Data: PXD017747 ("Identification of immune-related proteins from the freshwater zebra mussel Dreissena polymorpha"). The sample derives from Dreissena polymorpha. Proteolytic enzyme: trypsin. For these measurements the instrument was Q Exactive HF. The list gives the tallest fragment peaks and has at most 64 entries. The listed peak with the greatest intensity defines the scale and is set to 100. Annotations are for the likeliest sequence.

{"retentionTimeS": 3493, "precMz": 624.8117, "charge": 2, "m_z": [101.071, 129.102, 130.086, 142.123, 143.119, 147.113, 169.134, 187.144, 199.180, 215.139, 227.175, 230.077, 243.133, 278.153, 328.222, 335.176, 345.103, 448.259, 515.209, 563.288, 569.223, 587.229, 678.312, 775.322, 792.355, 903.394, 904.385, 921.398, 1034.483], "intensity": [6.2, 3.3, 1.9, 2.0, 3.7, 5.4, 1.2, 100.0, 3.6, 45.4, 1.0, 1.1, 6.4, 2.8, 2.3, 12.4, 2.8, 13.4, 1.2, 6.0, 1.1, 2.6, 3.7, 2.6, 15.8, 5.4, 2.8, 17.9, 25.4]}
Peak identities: [(147.11, "y1 +K"), (278.15, "y2 +M"), (335.18, "y3 +G"), (448.26, "y4 +L"), (563.29, "y5 +D"), (678.31, "y6 +D"), (792.36, "y7 +N"), (921.40, "y8 +E"), (1034.48, "y9 +L"), (215.14, "b2 +TL"), (328.22, "b3 +L"), (129.10, "y1-18"), (130.09, "y1-17"), (775.32, "y7-17"), (903.39, "y8-18"), (187.14, "a2"), (199.18, "int. LL-28"), (227.18, "int. LL"), (230.08, "int. ND"), (243.13, "int. LE"), (345.10, "int. NDD")]
First choice: TLLENDDLGMK
Estimated confidence: 99%
PTMs: none | Theoretical neutral mass: 1247.6068 Da | Share of listed intensity explained: 93% | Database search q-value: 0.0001 | Source protein: Vitellogenin domain-containing protein (DPMN_192633, A0A9D4BFA6) | Stretches of unproven order: T1-L2